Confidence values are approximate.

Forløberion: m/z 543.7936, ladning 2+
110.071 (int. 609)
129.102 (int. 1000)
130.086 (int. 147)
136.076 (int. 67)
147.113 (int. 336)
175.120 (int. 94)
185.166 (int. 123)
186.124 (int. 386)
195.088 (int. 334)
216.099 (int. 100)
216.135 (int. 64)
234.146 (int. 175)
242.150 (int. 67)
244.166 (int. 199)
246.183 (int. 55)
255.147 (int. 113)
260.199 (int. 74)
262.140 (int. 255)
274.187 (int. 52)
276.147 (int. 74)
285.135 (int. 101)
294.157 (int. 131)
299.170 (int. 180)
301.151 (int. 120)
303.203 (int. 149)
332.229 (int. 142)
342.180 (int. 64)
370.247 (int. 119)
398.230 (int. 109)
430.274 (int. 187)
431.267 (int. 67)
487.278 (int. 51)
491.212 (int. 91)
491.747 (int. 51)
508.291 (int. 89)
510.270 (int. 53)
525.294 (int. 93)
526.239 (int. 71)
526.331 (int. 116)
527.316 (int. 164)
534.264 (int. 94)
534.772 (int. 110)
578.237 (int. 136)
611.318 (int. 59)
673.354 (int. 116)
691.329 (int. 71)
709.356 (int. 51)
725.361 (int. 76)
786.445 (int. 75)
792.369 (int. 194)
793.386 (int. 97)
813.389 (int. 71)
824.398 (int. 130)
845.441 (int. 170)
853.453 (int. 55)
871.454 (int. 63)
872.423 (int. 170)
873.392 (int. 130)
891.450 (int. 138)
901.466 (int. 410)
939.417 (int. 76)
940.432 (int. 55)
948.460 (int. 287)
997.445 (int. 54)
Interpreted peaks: [(147.113, "y1"), (234.146, "y2"), (430.274, "y4"), (673.354, "y6"), (786.445, "y7"), (901.466, "y8"), (186.124, "b2"), (301.151, "b3"), (853.453, "b8"), (129.102, "y1-H2O"), (130.086, "y1-NH3"), (216.135, "y2-H2O"), (510.270, "b5-H2O")]
Best candidate: GKDLNEPVSK, 0.99
PTMs: none
Monoisotopic mass: 1085.5717 Da
Matched intensity: 33%
Cleavages seen: 6 of 9
Measured neutral mass: 1085.573 Da
Residues whose order the peaks leave open: G1-K2, N5-E6, P7-V8

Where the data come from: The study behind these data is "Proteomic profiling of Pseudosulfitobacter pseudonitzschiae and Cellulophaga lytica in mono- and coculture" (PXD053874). Organisms in this study: Cellulophaga lytica and Pseudosulfitobacter pseudonitzschiae. Experimental condition: material: cells from agar colonies; medium: RMAR agar (1.2% agar). Digest: trypsin. Spectra from Orbitrap Exploris 480, fragmentation method HCD.